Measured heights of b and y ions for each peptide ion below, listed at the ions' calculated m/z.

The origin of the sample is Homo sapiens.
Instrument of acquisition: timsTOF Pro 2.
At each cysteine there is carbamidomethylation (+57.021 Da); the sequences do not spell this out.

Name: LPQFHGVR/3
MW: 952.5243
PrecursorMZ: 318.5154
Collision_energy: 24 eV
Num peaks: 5
274.187 822 y2
331.209 999 y3
468.268 787 y4
615.336 928 y5
743.395 875 y6

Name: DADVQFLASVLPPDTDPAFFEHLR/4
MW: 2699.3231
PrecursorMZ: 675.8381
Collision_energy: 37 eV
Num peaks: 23
302.098 332 b3
401.167 364 b4
425.262 287 y3
460.243 311 y7²⁺
508.769 348 y8²⁺
529.225 81 b5
554.305 295 y4
676.294 538 b6
701.373 453 y5
722.846 429 y12²⁺
771.373 999 y13²⁺
789.378 194 b7
827.915 255 y14²⁺
848.441 291 y6
860.415 315 b8
919.478 291 y7
947.447 279 b9
1016.531 441 y8
1086.560 194 y19²⁺
1131.558 239 y9
1159.599 198 b11
1347.633 89 y11
1444.686 251 y12

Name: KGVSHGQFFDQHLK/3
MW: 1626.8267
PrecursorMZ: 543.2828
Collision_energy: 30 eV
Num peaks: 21
260.197 371 y2
347.685 346 b7²⁺
421.219 407 b8²⁺
509.283 191 b5
525.314 487 y4
552.267 477 b10²⁺
566.305 311 b6
616.296 512 b11²⁺
628.812 397 y10²⁺
640.341 351 y5
672.328 502 y11²⁺
694.363 286 b7
721.862 442 y12²⁺
741.368 447 b13²⁺
750.373 999 y13²⁺
787.410 346 y6
841.432 241 b8
934.478 356 y7
1119.558 221 y9
1231.585 171 b11
1256.617 256 y10

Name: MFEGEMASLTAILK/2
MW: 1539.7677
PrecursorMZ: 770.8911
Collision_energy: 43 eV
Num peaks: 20
279.116 763 b2
373.281 510 y3
408.159 317 b3
444.318 435 y4
465.180 446 b4
545.366 236 y5
594.223 564 b5
658.450 639 y6
725.263 102 b6
745.482 999 y7
796.300 54 b7
816.519 639 y8
883.332 306 b8
947.559 666 y9
996.417 360 b9
1076.602 328 y10
1097.464 242 b10
1133.623 473 y11
1262.666 349 y12
1409.734 269 y13

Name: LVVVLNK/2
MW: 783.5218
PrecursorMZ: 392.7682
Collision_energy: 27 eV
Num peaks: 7
261.156 220 y2
312.228 290 b3
374.240 571 y3
411.297 325 b4
473.308 674 y4
572.377 999 y5
671.445 507 y6

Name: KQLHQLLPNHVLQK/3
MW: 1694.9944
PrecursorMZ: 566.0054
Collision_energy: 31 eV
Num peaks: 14
318.185 999 b5²⁺
374.727 739 b6²⁺
418.243 551 y7²⁺
431.269 236 b7²⁺
595.356 412 y10²⁺
624.383 460 y5
635.362 315 b5
663.886 448 y11²⁺
738.426 551 y6
748.446 291 b6
835.478 442 y7
861.531 551 b7
948.562 224 y8
1061.647 375 y9

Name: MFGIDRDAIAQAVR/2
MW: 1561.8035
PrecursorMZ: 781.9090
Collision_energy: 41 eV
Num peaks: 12
279.116 889 b2
336.138 574 b3
345.224 409 y3
449.222 629 b4
473.283 535 y4
544.320 299 y5
657.404 503 y6
728.441 645 y7
835.377 999 b7
843.468 425 y8
1019.498 322 b9
1289.631 338 b12

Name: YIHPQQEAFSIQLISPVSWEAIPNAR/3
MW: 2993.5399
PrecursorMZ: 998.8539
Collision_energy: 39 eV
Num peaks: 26
414.214 373 b3
457.252 999 y4
484.235 330 b8²⁺
570.336 373 y5
601.285 483 b10²⁺
620.328 478 y11²⁺
641.373 464 y6
663.844 449 y12²⁺
721.857 445 b12²⁺
770.416 416 y7
778.399 478 b13²⁺
834.941 191 b14²⁺
878.457 535 b15²⁺
896.426 234 b7
956.495 215 y8
1043.527 124 y9
1114.532 339 b9
1142.595 253 y10
1201.564 148 b10
1213.113 249 b21²⁺
1239.648 320 y11
1242.648 177 y22²⁺
1269.655 330 b22²⁺
1314.648 282 b11
1326.680 359 y12
1555.790 330 b13

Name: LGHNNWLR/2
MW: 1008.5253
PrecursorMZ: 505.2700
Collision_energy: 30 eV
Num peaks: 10
288.203 184 y2
308.172 371 b3
474.282 212 y3
536.258 383 b5
588.325 620 y4
702.368 999 y5
722.337 241 b6
835.421 143 b7
839.427 37 y6
896.449 412 y7

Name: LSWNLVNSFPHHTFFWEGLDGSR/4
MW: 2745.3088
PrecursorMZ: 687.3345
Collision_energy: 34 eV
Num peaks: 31
262.151 383 y2
319.172 542 y3
434.199 500 y4
460.217 611 y8²⁺
501.246 404 b4
533.751 484 y9²⁺
547.283 526 y5
604.305 781 y6
607.285 446 y10²⁺
614.330 335 b5
648.330 574 b11²⁺
726.339 999 y12²⁺
733.348 473 y7
767.383 58 b13²⁺
794.868 792 y13²⁺
827.441 101 b7
840.918 303 b14²⁺
843.395 430 y14²⁺
914.452 244 b15²⁺
914.473 186 b8
919.427 298 y8
960.445 547 y16²⁺
1007.492 53 b16²⁺
1017.466 872 y17²⁺
1061.542 186 b9
1066.495 213 y9
1067.000 446 y18²⁺
1180.564 271 y20²⁺
1213.564 58 y10
1214.579 399 b20²⁺
1273.604 229 y21²⁺

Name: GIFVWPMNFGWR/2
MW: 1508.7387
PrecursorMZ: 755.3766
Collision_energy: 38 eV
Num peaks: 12
318.181 186 b3
417.250 244 b4
418.220 118 y3
565.288 146 y4
603.329 218 b5
679.331 244 y5
700.382 124 b6
810.372 249 y6
907.424 999 y7
1093.504 735 y8
1192.572 138 y9
1339.641 100 y10